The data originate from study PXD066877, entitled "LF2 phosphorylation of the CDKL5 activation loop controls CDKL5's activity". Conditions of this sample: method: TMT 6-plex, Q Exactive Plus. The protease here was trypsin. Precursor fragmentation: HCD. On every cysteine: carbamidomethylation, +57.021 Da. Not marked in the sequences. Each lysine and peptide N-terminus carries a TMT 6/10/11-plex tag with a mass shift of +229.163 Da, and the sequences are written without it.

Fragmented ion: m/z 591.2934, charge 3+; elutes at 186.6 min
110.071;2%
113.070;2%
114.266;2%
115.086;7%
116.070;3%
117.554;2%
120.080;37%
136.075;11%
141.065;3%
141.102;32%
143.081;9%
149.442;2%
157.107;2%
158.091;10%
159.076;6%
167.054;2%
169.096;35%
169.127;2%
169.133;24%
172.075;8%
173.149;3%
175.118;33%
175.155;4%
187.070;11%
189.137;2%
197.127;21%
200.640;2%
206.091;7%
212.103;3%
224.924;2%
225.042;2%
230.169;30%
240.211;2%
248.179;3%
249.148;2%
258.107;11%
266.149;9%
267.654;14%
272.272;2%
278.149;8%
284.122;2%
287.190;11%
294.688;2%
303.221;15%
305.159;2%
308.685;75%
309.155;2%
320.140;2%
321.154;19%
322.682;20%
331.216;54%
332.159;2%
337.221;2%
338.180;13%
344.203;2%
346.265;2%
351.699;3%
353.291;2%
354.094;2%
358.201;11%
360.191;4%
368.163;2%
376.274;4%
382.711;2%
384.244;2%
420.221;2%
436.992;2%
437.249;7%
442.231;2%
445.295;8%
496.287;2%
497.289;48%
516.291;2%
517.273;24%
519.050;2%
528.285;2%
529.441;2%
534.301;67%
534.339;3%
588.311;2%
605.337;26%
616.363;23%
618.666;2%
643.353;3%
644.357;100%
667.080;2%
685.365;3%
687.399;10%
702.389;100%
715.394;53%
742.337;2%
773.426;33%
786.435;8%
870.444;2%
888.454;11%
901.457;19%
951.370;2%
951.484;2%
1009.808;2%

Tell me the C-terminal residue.
R = arginine.

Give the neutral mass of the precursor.
In daltons, 1770.858, from (m/z − 1.00728) × 3.

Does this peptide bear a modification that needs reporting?
Yes, the peptide carries phosphorylation on S3.

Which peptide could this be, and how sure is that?
TPS(ph)FAADAPAPVYR
ID confidence: 99%

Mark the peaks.
702.389 y6, 644.357 b4-H3PO4, 534.301 y4, 331.216 b1, 715.394 b5-H3PO4, 497.289 b3-H3PO4, 120.080 imm(F), 169.096 int. AP, 773.426 y7, 175.118 y1, 141.102 int. AP-CO, 230.169 intact tag, 605.337 y5, 169.133 int. PV-CO, 517.273 y4-NH3, 197.127 int. PV, 321.154 y2-NH3, 901.457 b7-H3PO4, 303.221 a1, 267.654 y4++, 338.180 y2, 258.107 int. AAD, 136.075 imm(Y), 888.454 y8, 187.070 int. AD, 158.091 y1-NH3, 266.149 int. PAP, 143.081 int. AA, 786.435 b6-H3PO4, 437.249 y3, 115.086 int. AA-CO, 159.076 int. AD-CO, 360.191 int. PVY, 351.699 y6++, 685.365 y6-NH3, 420.221 y3-NH3, 870.444 y8-H2O, 284.122 int. DAP, 588.311 y5-NH3, 742.337 b4, 516.291 y4-H2O, 157.107 y1-H2O

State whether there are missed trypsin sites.
Missed sites: 0.

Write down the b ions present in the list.
b1 and b4.